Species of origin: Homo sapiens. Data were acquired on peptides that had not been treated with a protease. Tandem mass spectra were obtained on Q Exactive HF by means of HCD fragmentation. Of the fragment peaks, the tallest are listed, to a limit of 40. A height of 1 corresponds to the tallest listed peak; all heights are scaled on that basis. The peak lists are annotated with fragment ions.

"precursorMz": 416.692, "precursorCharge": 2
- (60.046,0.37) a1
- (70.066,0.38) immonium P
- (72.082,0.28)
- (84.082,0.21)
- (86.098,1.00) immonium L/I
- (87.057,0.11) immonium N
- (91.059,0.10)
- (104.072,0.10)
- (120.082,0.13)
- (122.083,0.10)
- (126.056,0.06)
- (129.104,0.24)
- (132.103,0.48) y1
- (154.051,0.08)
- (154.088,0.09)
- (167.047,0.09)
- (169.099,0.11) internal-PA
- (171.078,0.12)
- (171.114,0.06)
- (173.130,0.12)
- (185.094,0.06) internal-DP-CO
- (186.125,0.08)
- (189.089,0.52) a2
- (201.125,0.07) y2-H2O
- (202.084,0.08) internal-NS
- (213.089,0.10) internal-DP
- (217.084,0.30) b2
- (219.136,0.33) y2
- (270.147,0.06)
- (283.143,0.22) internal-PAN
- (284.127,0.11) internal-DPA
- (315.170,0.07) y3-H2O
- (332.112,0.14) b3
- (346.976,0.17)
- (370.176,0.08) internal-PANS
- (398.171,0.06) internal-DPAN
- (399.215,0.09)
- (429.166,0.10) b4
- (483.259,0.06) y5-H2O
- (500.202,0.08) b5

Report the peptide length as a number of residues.
The peptide has 8 residues.

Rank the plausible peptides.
{"SEDPANSL": 0.99}

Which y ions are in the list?
y1 and y2.

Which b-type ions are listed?
b2, b3, b4 and b5.

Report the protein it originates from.
Integral membrane protein 2A (ITM2A, O43736), residues 94 to 101.

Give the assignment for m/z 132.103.
m/z 132.103: y1, the last residue (L), charge 1+.